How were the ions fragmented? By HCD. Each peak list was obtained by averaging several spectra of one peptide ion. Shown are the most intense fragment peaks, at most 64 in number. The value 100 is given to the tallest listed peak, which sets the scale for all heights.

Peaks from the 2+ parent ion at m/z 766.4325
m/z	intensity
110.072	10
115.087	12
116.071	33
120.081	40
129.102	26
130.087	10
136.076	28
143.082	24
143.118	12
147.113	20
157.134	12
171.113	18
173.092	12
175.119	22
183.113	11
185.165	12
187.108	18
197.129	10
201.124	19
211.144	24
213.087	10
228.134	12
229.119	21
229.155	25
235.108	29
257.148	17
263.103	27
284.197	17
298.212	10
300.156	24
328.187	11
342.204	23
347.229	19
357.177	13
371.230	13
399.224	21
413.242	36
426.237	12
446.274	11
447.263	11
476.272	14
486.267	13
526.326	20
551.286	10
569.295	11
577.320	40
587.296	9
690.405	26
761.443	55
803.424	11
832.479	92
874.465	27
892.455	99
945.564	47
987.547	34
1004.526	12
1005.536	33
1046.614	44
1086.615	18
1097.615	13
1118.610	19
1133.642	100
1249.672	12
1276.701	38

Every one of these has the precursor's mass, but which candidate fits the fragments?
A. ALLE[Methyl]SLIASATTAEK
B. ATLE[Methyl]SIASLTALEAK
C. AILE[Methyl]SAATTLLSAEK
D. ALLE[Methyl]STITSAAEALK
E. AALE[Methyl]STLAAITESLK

AALE[Methyl]STLAAITESLK, choice E. The counts of b and y ions that match are 3 for A, 3 for B, 4 for C, 3 for D and 13 for E.

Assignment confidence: 99%
Identified fragments: 1133.642 y11, 832.479 y8, 761.443 y7, 945.564 y9, 1046.614 y10, 577.320 y5, 1276.701 y12, 690.405 y6, 129.102 y1-H2O, 143.082 b2, 399.224 b4, 147.113 y1, 347.229 y3, 476.272 y4, 371.230 a4, 115.087 a2, 328.187 int. ALE[Methyl], 569.295 b6-H2O, 130.087 y1-NH3